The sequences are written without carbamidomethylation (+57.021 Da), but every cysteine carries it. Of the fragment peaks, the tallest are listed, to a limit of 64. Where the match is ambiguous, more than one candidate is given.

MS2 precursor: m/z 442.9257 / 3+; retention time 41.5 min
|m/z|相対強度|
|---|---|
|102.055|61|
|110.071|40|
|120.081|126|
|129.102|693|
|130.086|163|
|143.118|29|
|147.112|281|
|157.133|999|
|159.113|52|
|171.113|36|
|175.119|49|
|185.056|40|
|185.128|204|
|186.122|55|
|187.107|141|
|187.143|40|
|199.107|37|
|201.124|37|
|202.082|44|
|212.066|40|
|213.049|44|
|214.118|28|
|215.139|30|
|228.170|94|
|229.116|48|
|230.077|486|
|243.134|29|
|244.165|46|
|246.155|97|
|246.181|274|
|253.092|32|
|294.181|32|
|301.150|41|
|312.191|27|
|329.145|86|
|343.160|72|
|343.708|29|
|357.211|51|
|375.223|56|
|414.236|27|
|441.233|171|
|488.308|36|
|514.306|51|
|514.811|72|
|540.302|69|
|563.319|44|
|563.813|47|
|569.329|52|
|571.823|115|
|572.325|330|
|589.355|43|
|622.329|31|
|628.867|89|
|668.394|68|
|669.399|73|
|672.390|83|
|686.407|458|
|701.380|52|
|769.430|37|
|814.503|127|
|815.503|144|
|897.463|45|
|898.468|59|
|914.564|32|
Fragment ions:
a2 157.133
y1-H2O 129.102
int DN 230.077
y6 686.407
y5-NH3 572.325
y1 147.112
y2 246.181
b2 185.128
int PTIE 441.233
y1-NH3 130.086
y7 814.503
y10^2+ 571.823
y2-H2O 228.170
int DNV 329.145
int LDN 343.160
int PTIEV 540.302
y6-H2O 668.394
E immonium 102.055
y3 375.223
int NV-CO 186.122
y9^2+ 514.306
y3-H2O 357.211
int LD 229.116
int DN-CO 202.082
y5 589.355
int TI-CO 187.143
int LD-CO 201.124
int PT 199.107
y4 488.308
int PT-CO 171.113
int PTI-H2O 294.181
int TI 215.139
int IE 243.134
y6^2+ 343.708
int NV 214.118
int PTI 312.191
Match: ALDNVKPTIEVK
ID confidence: 99%
Bond coverage: 9 of 11
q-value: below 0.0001
Source protein: Small ribosomal subunit protein uS7 (rpsG, A0A9R0U656)
Residues: 65-76
Species: Amycolatopsis mediterranei
Observed mass: 1325.755 Da

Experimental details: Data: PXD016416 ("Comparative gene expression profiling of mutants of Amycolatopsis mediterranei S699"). The material is from Amycolatopsis mediterranei S699. Experimental condition: material: cells. The digestion used trypsin. Recorded on Q Exactive.